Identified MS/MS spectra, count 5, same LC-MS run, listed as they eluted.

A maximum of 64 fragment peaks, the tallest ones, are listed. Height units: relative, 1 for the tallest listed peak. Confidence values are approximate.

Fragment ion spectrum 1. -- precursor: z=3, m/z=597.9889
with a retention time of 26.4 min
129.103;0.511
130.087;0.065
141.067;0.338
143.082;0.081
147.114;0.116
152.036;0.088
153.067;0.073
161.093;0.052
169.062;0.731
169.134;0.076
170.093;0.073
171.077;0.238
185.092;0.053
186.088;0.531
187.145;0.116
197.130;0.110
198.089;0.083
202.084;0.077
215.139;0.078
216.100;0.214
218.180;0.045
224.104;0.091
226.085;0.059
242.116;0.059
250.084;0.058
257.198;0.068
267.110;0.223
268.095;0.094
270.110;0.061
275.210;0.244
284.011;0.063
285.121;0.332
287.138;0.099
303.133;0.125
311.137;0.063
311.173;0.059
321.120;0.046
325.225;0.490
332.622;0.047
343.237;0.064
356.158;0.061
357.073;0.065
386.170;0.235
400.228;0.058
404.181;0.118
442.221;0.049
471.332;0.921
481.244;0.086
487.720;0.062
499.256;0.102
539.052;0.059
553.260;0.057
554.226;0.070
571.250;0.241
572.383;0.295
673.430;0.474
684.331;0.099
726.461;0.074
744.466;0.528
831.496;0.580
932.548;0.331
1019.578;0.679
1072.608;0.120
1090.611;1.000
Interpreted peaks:
y1	147.114
y2	275.210
y4	471.332
y5	572.383
y6	673.430
y7	744.466
y8	831.496
y9	932.548
y10	1019.578
y11	1090.611
b2	186.088
b3	287.138
y1-H2O	129.103
y1-NH3	130.087
y2-H2O	257.198
y7-H2O	726.461
y11-H2O	1072.608
b2-NH3	169.062
b3-NH3	270.110
b4-H2O	356.158
b6-H2O	571.250
b7-H2O	684.331
internal PV-CO	169.134
internal TI-CO	187.145
internal PV	197.130
internal NT-H2O	198.089
internal SN	202.084
internal TI	215.139
internal NT	216.100
internal NTS-H2O	285.121
internal NTS	303.133
internal PVK	325.225
internal TSNT	404.181
Match: ANTSNTIASTSATTPVKK, 0.99
Mods: none
Chemical formula: C74H130N22O29
From protein: Sciellin (SCEL, O95171)
Precursor neutral mass: 1790.945 Da

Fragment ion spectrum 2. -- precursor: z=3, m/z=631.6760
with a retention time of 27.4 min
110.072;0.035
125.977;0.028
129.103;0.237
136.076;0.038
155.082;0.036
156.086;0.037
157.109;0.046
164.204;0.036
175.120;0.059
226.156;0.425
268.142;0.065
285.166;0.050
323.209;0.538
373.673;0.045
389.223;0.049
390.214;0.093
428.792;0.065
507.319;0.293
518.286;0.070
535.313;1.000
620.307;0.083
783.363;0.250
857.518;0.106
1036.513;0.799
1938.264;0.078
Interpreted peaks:
y1	175.120
y3	390.214
y5	620.307
y6	783.363
y9	1036.513
b2	285.166
b4	535.313
b7	857.518
y1-H2O	157.109
b2-NH3	268.142
b4-NH3	518.286
a4	507.319
internal PG	155.082
internal PK	226.156
internal PPK	323.209
immonium H	110.072
immonium Y	136.076
Match: RQIHPPKPGVYTETNR, 0.90
Mods: none
Chemical formula: C83H133N27O24
From protein: Sciellin (SCEL, O95171)
Precursor neutral mass: 1892.006 Da

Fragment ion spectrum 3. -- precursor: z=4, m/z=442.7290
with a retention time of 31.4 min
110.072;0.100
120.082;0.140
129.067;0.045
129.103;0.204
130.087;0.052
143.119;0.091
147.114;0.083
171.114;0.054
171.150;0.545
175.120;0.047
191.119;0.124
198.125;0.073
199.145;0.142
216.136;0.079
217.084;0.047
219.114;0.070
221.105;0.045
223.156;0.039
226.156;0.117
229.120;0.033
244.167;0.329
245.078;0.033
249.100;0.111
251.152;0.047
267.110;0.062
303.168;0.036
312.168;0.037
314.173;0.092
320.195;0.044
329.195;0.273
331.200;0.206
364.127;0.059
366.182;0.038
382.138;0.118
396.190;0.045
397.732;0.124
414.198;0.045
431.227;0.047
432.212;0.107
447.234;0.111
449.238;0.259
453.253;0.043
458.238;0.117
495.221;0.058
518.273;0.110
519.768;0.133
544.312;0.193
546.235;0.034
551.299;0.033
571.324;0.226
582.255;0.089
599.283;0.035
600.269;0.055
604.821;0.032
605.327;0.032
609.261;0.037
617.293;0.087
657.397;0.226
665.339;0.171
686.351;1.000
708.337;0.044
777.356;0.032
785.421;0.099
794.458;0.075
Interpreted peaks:
y1	147.114
y2	244.167
y3	331.200
y5	544.312
y6	657.397
y7	794.458
y7²⁺	397.732
y9²⁺	519.768
y11²⁺	604.821
b2	216.136
b3	303.168
b4	432.212
b6	617.293
y1-H2O	129.103
y1-NH3	130.087
y2-H2O	226.156
y3-NH3	314.173
y6-H2O²⁺	320.195
y8-H2O²⁺	453.253
b2-H2O	198.125
b4-H2O	414.198
b6-H2O	599.283
b6-NH3	600.269
internal DEH-H2O	364.127
internal DEH	382.138
internal LDEH	495.221
immonium H	110.072
y11²⁺ M+1	605.327
Match: KSSEQGLDEHINVSPK, 0.99
Mods: none
Chemical formula: C74H122N22O28
From protein: Sciellin (SCEL, O95171)
Precursor neutral mass: 1766.887 Da

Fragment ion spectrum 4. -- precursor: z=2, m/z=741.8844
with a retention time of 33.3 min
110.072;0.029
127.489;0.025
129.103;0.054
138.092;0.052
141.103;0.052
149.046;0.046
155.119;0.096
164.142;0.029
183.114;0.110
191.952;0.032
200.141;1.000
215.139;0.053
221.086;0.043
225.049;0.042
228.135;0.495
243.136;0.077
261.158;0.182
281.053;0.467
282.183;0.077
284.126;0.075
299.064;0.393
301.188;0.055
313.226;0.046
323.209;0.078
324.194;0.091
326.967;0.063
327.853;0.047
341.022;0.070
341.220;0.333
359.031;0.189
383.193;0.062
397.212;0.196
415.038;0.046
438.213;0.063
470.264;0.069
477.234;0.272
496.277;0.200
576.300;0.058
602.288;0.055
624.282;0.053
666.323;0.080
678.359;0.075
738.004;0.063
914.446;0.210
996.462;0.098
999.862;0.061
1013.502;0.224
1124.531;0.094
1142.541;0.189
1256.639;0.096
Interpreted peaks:
y2	261.158
y4	477.234
y5	576.300
y8	914.446
y9	1013.502
y10	1142.541
b2	228.135
b3	341.220
b4	470.264
y1-H2O	129.103
y9-NH3	996.462
y10-H2O	1124.531
b3-H2O	323.209
b3-NH3	324.194
a2	200.141
a3	313.226
internal IE-CO	215.139
internal IE	243.136
internal VNSH	438.213
immonium H	110.072
Match: NLIEVNSHVSENK, 0.99
Mods: none
Chemical formula: C62H103N19O23
From protein: Sciellin (SCEL, O95171)
Precursor neutral mass: 1481.754 Da

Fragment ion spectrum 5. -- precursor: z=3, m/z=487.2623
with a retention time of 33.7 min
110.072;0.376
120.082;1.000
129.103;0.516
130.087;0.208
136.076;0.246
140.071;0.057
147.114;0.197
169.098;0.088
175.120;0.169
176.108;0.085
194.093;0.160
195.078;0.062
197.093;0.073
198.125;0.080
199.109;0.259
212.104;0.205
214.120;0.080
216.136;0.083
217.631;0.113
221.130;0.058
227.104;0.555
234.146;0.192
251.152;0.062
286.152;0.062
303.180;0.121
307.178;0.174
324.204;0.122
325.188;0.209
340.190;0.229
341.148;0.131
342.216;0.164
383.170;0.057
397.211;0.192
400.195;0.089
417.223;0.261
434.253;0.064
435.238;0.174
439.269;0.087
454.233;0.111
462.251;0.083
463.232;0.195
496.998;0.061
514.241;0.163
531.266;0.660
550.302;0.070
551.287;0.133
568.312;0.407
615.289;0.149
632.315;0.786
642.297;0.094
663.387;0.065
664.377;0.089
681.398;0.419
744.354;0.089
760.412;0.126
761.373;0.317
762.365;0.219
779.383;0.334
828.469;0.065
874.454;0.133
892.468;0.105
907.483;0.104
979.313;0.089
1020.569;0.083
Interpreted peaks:
y1	175.120
y2	303.180
y3	417.223
y4	531.266
y5	632.315
y6	779.383
y7	892.468
b3	342.216
b4	439.269
b5	568.312
b6	681.398
b7	828.469
y2-NH3	286.152
y3-NH3	400.195
y4-NH3	514.241
y5-NH3	615.289
y6-H2O	761.373
y6-NH3	762.365
y7-H2O	874.454
b3-H2O	324.204
b3-NH3	325.188
b5-H2O	550.302
b5-NH3	551.287
b6-H2O	663.387
b6-NH3	664.377
internal PE-CO	199.109
internal NP	212.104
internal VN	214.120
internal PE	227.104
internal PEI	340.190
internal NPE	341.148
internal NPEI	454.233
immonium F	120.082
Match: KVNPEIFTNNQR, 0.99
Mods: none
Chemical formula: C63H102N20O20
From protein: Sciellin (SCEL, O95171)
Precursor neutral mass: 1458.765 Da

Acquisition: The origin of the sample is Homo sapiens. Peptides were fragmented with HCD.